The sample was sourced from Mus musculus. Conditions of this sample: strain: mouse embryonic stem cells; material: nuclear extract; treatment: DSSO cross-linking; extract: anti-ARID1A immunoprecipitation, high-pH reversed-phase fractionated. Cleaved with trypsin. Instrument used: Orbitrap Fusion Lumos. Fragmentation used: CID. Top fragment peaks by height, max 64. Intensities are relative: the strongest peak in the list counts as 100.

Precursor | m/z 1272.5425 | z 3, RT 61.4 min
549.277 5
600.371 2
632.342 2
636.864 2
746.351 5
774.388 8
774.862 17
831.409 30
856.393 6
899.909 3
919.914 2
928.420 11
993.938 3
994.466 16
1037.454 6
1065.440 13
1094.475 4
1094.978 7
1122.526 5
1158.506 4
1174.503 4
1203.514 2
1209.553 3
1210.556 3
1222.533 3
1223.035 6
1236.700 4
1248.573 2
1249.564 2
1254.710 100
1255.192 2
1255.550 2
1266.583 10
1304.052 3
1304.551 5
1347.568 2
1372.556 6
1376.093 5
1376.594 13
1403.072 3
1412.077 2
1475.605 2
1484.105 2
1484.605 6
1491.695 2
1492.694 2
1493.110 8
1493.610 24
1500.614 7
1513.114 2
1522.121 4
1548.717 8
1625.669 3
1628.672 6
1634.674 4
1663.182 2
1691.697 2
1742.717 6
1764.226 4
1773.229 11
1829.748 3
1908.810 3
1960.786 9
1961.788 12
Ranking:
- (pyro)-QPSGGQM(ox)HSGVGSYQQNSMGSYGPQGSQYGPQGGYPR [very strong]
Precursor mass error: -1.8 ppm
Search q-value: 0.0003
Species: Mus musculus
Precursor neutral mass: 3814.606 Da
Stretches of unproven order: Q1-V11, G12-Y14, P24-Q25, P31-Q32, G33-R37
Fragment matches:
549.277: y5
746.351: y14^2+
774.388: y7
774.862: y15^2+
831.409: y8
856.393: y16^2+
899.909: y17^2+
919.914: y18-NH3^2+
928.420: y18^2+
993.938: y19^2+
994.466: y9
1037.454: y20^2+
1065.440: b11
1094.475: y21^2+
1094.978: y21^2+ isotope
1122.526: y10
1158.506: y22^2+
1209.553: y11
1210.556: y11 isotope
1222.533: y23^2+
1223.035: y23^2+ isotope
1248.573: y12-H2O
1249.564: y12-NH3
1266.583: y12
1372.556: b14
1376.093: y26^2+
1376.594: y26^2+ isotope
1403.072: b28-NH3^2+
1484.105: b29-H2O^2+
1484.605: b29-NH3^2+
1491.695: y14
1492.694: y14 isotope
1493.110: b29^2+
1493.610: b29^2+ isotope
1500.614: b15
1513.114: b30-NH3^2+
1548.717: y15
1625.669: b32-NH3^2+
1628.672: b16
1742.717: b17
1764.226: b35-NH3^2+
1829.748: b18
1960.786: b19
1961.788: b19 isotope